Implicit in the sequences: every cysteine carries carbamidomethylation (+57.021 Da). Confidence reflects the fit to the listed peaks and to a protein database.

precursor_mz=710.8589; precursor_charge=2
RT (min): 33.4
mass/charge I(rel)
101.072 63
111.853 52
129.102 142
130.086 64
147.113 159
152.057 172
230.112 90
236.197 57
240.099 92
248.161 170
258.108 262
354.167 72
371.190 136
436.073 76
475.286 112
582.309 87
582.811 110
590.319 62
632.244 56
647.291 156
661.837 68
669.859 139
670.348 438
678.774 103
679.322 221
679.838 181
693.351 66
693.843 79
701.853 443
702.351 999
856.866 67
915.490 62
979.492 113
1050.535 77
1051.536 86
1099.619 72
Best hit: QEIANM(+15.99)KDVQTK
Confidence: very high, 99%
Also possible: none
Modifications: oxidation on M6; Molecular formula: C58H101N17O22S; Monoisotopic mass: 1419.7028 Da; Mass error: +0.3 ppm; Backbone bonds with an ion: 7 of 11; Neutral mass: 1419.703 Da; Residues the ladder does not order: Q1-E2, N5-K7, V9-Q10
Annotation: a(1) = 101.072, y(1)-H2O = 129.102, y(1)-NH3 = 130.086, y(1) = 147.113, a(2) = 230.112, b(2)-H2O = 240.099, y(2) = 248.161, b(2) = 258.108, b(3)-NH3 = 354.167, b(3) = 371.190, y(4) = 475.286, y(10)²⁺ = 582.309, y(10)²⁺+i = 582.811, y(5) = 590.319, p-H2O²⁺ = 701.853, p-NH3²⁺ = 702.351, y(8)-CH4SO = 915.490, y(8) = 979.492, y(9) = 1050.535, y(9)+i = 1051.536, y(10)-CH4SO = 1099.619

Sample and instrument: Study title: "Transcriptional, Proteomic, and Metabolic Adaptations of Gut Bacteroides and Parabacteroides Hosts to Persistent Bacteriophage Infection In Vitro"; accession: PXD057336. Digest: trypsin. MS/MS on Orbitrap Exploris 480, fragmentation by HCD.